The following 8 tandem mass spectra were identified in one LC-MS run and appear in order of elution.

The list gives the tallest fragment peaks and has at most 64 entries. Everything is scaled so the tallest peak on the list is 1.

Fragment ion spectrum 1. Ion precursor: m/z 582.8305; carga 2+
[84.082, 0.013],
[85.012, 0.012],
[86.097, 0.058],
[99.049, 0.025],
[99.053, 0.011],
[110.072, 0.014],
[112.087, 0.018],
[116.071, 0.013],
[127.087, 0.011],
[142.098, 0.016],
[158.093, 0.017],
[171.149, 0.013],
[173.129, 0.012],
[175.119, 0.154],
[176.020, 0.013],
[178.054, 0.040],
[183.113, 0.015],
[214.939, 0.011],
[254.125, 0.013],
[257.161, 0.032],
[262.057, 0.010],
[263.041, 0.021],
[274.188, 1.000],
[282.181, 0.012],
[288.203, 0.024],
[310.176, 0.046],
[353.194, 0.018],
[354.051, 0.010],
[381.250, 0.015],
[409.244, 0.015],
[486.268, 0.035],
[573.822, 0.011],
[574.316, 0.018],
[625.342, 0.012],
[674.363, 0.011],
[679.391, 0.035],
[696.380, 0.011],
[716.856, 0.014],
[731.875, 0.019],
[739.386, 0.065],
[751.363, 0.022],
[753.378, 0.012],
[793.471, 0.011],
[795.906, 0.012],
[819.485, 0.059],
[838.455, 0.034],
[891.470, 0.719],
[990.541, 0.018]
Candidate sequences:
#1 [-17.0265]-QVVVNRPDVR | 98%
Mods: cyclisation to pyroglutamate on the N-terminus | Elemental formula: C50H85N17O15 | Calculated monoisotopic mass: 1163.6411 Da | Precursor mass error: +4.6 ppm
Identified fragments: 274.19 -> y2; 891.47 -> b8; 175.12 -> y1; 739.39 -> y6-17; 310.18 -> b3; 679.39 -> b6; 486.27 -> y4; 838.46 -> y7-17; 257.16 -> y2-17; 112.09 -> imm(R-17); 574.32 -> parent-17^2; 990.54 -> b9; 158.09 -> y1-17; 183.11 -> a2; 381.25 -> a4; 409.24 -> b4; 625.34 -> y5-17; 282.18 -> a3; 573.82 -> parent-18^2

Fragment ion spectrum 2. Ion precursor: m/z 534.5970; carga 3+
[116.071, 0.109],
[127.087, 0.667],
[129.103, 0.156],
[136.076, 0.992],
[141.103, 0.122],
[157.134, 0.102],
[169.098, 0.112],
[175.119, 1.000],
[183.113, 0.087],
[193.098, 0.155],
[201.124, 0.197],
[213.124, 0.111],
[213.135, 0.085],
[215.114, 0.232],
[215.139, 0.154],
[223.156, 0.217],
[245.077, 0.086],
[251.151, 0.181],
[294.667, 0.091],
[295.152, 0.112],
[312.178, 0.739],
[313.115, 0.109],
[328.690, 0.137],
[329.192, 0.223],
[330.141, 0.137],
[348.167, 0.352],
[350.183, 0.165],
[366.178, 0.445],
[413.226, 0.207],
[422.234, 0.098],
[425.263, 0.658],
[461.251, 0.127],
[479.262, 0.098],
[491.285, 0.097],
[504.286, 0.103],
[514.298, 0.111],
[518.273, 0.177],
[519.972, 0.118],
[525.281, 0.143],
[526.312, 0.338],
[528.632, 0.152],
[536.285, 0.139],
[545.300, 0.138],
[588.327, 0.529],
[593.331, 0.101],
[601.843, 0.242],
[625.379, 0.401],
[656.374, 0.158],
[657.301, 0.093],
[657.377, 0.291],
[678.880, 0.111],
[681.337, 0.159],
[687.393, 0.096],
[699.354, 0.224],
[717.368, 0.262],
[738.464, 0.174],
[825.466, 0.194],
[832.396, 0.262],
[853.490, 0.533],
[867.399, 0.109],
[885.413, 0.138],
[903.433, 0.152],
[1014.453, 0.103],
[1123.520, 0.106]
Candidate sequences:
#1 EVHIGYADEYIHR | 99%
Mods: none | Elemental formula: C72H104N20O22 | Calculated monoisotopic mass: 1600.7634 Da | Precursor mass error: +3.6 ppm
Identified fragments: 175.12 -> y1; 136.08 -> imm(Y); 312.18 -> y2; 425.26 -> y3; 588.33 -> y4; 366.18 -> b3; 348.17 -> b3-18; 717.37 -> y5; 832.40 -> y6; 699.35 -> b6; 223.16 -> int HI-28; 201.12 -> a2; 251.15 -> int HI; 518.27 -> b5-18; 681.34 -> b6-18; 903.43 -> y7; 536.29 -> b5; 885.41 -> b8; 461.25 -> b4-18; 295.15 -> y2-17; 867.40 -> b8-18; 1123.52 -> y9; 1014.45 -> b9; 479.26 -> b4; 294.67 -> y4^2; 245.08 -> int DE; 213.14 -> y3^2

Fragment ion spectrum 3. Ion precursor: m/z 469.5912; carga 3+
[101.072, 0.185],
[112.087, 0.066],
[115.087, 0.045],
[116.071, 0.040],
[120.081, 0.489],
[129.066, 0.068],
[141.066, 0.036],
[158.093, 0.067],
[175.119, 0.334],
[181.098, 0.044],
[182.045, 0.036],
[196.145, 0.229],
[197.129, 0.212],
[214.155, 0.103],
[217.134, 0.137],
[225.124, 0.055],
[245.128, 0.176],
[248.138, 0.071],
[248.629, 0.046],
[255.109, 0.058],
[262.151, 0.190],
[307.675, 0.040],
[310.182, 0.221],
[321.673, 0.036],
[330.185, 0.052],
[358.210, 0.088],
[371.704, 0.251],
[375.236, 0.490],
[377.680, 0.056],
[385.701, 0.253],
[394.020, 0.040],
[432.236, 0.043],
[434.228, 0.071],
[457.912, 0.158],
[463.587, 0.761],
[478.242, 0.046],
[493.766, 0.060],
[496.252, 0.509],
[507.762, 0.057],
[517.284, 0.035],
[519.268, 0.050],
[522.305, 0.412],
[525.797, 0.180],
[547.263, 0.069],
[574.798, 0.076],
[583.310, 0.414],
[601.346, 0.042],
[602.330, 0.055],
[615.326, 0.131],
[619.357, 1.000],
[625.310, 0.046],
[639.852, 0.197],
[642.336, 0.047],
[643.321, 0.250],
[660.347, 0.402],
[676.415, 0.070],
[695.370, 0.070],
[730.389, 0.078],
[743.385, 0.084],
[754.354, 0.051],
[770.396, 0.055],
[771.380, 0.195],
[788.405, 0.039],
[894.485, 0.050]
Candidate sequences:
#1 QLDRFQPFLSR | 99%
Mods: none | Elemental formula: C64H99N19O17 | Calculated monoisotopic mass: 1405.7466 Da | Precursor mass error: +3.6 ppm
Identified fragments: 619.36 -> y5; 463.59 -> parent-18^3; 496.25 -> b4-17; 375.24 -> y3; 120.08 -> imm(F); 583.31 -> y9^2; 522.31 -> y4; 660.35 -> b5; 175.12 -> y1; 385.70 -> b6-18^2; 643.32 -> b5-17; 310.18 -> y5^2; 639.85 -> y10^2; 771.38 -> b6-17; 262.15 -> y2; 101.07 -> a1; 525.80 -> y8^2; 245.13 -> y2-17; 214.16 -> a2; 358.21 -> y3-17; 730.39 -> y6-17; 574.80 -> y9-17^2; 248.14 -> b4-18^2; 434.23 -> b7-18^2; 547.26 -> int DRFQ; 158.09 -> y1-17; 112.09 -> imm(R-17); 507.76 -> b8-18^2; 602.33 -> y5-17; 770.40 -> b6-18; 225.12 -> b2-17; 894.49 -> y7; 642.34 -> b5-18; 248.63 -> b4-17^2; 432.24 -> int RFQ; 601.35 -> y5-18; 788.41 -> b6; 321.67 -> b5-18^2; 517.28 -> y8-17^2

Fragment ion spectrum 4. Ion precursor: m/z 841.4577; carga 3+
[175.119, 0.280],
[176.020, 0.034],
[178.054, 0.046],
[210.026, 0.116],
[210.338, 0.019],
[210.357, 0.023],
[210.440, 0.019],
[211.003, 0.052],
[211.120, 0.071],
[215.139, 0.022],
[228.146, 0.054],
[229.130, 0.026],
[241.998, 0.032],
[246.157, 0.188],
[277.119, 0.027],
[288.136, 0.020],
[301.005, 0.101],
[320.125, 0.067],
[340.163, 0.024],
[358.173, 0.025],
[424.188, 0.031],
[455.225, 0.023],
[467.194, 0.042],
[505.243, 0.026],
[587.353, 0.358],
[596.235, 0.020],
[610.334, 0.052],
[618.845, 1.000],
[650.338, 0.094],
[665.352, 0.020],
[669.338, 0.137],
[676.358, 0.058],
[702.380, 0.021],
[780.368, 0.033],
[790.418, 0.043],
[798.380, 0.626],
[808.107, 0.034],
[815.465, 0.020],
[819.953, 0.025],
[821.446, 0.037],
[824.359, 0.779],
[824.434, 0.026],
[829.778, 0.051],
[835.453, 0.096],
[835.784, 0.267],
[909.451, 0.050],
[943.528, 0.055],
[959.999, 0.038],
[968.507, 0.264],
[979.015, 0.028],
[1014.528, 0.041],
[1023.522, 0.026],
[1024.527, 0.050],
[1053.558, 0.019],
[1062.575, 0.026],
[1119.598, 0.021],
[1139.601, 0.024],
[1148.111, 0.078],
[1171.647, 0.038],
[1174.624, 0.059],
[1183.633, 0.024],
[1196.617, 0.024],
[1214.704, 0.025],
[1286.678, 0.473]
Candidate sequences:
#1 ARGPIATYLVEDHRQLDGLLER | 99%
Mods: none | Elemental formula: C110H180N34O34 | Calculated monoisotopic mass: 2521.3401 Da | Precursor mass error: +4.4 ppm
Identified fragments: 618.85 -> y10^2; 1286.68 -> b12; 587.35 -> y5; 175.12 -> y1; 835.78 -> parent-17^3; 968.51 -> b17^2; 835.45 -> parent-18^3; 1148.11 -> y20^2; 211.12 -> b2-17; 1174.62 -> b21^2; 676.36 -> y11^2; 228.15 -> b2; 610.33 -> y10-17^2; 790.42 -> b14^2; 1014.53 -> y17^2; 960.00 -> b17-17^2; 1171.65 -> b11; 979.02 -> y16^2; 1139.60 -> y20-17^2; 1119.60 -> y19^2; 702.38 -> y6; 815.47 -> y7; 1053.56 -> b19^2

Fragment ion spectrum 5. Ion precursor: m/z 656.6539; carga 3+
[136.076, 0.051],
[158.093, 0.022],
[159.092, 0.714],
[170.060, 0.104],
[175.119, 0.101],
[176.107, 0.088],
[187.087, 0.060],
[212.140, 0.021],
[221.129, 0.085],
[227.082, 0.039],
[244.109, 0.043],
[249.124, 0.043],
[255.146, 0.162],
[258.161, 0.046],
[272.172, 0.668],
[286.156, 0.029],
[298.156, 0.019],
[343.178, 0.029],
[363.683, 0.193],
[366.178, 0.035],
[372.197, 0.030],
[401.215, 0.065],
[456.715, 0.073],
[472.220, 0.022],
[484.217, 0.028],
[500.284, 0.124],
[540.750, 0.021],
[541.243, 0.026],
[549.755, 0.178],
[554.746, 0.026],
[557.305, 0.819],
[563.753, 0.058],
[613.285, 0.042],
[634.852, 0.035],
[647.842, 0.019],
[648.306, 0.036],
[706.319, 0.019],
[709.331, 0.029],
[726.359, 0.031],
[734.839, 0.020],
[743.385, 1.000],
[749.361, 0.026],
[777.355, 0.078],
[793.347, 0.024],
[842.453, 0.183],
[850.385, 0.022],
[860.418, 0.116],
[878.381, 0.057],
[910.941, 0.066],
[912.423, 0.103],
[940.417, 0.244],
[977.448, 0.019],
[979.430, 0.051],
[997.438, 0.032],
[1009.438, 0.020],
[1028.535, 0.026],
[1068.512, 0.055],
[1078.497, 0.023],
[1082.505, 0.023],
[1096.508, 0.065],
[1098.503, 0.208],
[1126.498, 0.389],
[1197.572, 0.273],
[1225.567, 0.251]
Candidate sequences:
#1 FTNEREYWVWGVEPR | 99%
Mods: none | Elemental formula: C92H126N24O25 | Calculated monoisotopic mass: 1966.9326 Da | Precursor mass error: +3.7 ppm
Identified fragments: 743.39 -> y6; 557.31 -> y5; 159.09 -> imm(W); 272.17 -> y2; 1126.50 -> b8; 1197.57 -> a9; 1225.57 -> b9; 940.42 -> b7; 1098.50 -> a8; 363.68 -> y6-17^2; 842.45 -> y7; 255.15 -> y2-17; 500.28 -> y4; 860.42 -> y13^2; 912.42 -> a7; 175.12 -> y1; 221.13 -> a2; 777.36 -> b6; 910.94 -> y14^2; 401.22 -> y3; 563.75 -> b8^2; 136.08 -> imm(Y); 258.16 -> int WV-28; 244.11 -> int WG; 249.12 -> b2; 613.29 -> b9^2; 648.31 -> b5; 726.36 -> y6-17; 372.20 -> y6^2; 286.16 -> int WV; 343.18 -> int VWG; 749.36 -> a6; 1028.54 -> y8; 554.75 -> b8-18^2; 158.09 -> y1-17; 472.22 -> int WGVE; 734.84 -> b11^2

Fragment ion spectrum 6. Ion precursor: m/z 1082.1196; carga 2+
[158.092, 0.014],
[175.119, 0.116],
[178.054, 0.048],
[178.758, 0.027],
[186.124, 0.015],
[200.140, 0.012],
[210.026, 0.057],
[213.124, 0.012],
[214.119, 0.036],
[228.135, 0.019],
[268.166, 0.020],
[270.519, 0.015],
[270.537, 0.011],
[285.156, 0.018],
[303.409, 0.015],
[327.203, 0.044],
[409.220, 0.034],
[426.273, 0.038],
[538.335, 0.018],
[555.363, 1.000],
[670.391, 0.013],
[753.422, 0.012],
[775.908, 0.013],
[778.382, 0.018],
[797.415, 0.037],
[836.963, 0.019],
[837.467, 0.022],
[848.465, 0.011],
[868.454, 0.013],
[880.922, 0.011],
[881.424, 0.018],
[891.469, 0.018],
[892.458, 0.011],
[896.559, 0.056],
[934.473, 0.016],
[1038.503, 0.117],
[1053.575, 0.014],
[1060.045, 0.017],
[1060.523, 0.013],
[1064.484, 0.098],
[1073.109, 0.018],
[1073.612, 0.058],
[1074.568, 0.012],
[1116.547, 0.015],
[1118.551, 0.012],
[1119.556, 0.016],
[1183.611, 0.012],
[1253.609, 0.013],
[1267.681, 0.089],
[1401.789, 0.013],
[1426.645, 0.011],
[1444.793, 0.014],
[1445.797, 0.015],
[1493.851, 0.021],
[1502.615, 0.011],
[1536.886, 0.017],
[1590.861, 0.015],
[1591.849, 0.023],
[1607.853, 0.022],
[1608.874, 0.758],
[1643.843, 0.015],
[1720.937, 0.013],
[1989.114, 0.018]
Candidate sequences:
#1 NVIVIGASNRQDLIDPAVLR | 90%
Mods: none | Elemental formula: C94H163N29O29 | Calculated monoisotopic mass: 2162.2172 Da | Precursor mass error: +3.5 ppm
Identified fragments: 555.36 -> y5; 1608.87 -> b15; 175.12 -> y1; 1267.68 -> b12; 1073.61 -> parent-17^2; 896.56 -> y8; 327.20 -> b3; 426.27 -> b4; 214.12 -> b2; 1591.85 -> b15-17; 1607.85 -> y15-17; 1493.85 -> b14; 268.17 -> int PAV; 538.34 -> y5-17; 1073.11 -> parent-18^2; 1989.11 -> b19; 186.12 -> a2; 1590.86 -> b15-18; 158.09 -> y1-17; 670.39 -> y6; 1720.94 -> y16-17

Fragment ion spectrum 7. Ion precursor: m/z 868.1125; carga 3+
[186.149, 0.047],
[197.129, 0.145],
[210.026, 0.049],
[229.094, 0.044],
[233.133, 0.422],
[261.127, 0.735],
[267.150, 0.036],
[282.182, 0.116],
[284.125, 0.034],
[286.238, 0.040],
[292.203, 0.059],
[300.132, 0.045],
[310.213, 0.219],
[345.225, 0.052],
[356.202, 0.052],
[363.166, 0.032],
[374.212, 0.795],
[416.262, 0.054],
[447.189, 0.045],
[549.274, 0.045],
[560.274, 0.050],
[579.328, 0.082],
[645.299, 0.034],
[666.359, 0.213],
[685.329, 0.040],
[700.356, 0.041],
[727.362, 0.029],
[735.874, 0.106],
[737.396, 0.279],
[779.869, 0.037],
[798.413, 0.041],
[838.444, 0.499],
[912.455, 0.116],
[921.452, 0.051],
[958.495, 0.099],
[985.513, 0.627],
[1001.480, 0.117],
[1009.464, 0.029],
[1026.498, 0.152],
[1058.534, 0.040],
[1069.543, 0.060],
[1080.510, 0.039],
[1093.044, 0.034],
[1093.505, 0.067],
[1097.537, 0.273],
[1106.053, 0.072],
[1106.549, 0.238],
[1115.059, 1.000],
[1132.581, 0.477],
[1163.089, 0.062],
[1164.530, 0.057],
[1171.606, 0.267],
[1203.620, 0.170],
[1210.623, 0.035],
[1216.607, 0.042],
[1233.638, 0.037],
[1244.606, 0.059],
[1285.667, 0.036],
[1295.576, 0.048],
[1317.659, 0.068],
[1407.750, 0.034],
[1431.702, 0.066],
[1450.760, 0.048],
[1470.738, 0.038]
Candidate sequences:
#1 M[+15.9949]LLPTDRNTLNNAFFTASYAGLR | 99%
Mods: oxidation on M1 | Elemental formula: C115H180N32O35S | Calculated monoisotopic mass: 2601.3010 Da | Precursor mass error: +5.6 ppm
Identified fragments: 1115.06 -> y20^2; 374.21 -> b3; 261.13 -> b2; 985.51 -> y9; 838.44 -> y8; 1132.58 -> y10; 233.13 -> a2; 737.40 -> y7; 1106.55 -> y20-17^2; 310.21 -> b3-64; 666.36 -> y6; 1203.62 -> y11; 197.13 -> b2-64; 735.87 -> b13^2; 958.50 -> y17^2; 579.33 -> y5; 1106.05 -> y20-18^2; 1317.66 -> y12; 1431.70 -> y13; 1163.09 -> y21-17^2; 416.26 -> y4; 345.23 -> y3; 356.20 -> b3-18; 300.13 -> int NNA; 229.09 -> int NN; 700.36 -> b12^2; 685.33 -> int PTDRNT; 1058.53 -> b9; 1470.74 -> b13; 1285.67 -> b11; 727.36 -> b13-17^2

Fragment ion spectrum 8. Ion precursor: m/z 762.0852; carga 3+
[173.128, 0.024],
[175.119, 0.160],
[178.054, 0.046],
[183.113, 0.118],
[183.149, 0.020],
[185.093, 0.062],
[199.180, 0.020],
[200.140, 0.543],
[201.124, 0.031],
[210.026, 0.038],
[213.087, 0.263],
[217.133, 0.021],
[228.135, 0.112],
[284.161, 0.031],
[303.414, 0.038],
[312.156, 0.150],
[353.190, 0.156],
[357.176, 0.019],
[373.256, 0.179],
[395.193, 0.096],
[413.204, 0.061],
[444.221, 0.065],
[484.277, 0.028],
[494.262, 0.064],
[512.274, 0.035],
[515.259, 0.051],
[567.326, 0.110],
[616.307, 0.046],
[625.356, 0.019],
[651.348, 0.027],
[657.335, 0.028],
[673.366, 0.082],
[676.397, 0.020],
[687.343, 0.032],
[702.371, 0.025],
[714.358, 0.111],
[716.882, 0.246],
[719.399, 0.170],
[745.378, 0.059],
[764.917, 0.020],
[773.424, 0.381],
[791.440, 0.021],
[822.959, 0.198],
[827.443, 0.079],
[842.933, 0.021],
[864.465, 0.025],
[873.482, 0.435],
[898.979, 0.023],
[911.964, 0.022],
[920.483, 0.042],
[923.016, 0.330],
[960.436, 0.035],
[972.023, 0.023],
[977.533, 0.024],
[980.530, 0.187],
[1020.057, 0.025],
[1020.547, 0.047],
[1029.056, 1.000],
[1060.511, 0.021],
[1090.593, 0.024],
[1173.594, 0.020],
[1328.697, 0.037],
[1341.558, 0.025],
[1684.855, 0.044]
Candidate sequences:
#1 NLPDVTVLSPDRLNVYDVVR | 99%
Mods: none | Elemental formula: C101H166N28O32 | Calculated monoisotopic mass: 2283.2223 Da | Precursor mass error: +5.0 ppm
Identified fragments: 1029.06 -> y18^2; 200.14 -> a2; 873.48 -> y15^2; 773.42 -> y13^2; 923.02 -> y16^2; 213.09 -> int PD; 716.88 -> y12^2; 822.96 -> y14^2; 980.53 -> y17^2; 373.26 -> y3; 175.12 -> y1; 312.16 -> int PDV; 183.11 -> int VT-18; 228.14 -> b2; 567.33 -> y9^2; 673.37 -> y11^2; 185.09 -> int SP; 413.20 -> int PDVT; 1020.55 -> y18-17^2; 1328.70 -> y11-17; 512.27 -> int PDVTV; 201.12 -> int VT; 651.35 -> y5; 1020.06 -> y18-18^2; 864.47 -> y7; 173.13 -> int VT-28; 972.02 -> y17-17^2; 898.98 -> b16^2; 764.92 -> y13-17^2; 625.36 -> int PDVTVL

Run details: This sample is of Candidatus Nitrospira inopinata origin. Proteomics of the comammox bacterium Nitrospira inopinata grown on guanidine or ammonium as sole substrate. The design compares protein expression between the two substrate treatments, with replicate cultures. The peptides result from digestion with trypsin. Spectra were recorded on Q Exactive HF using HCD fragmentation.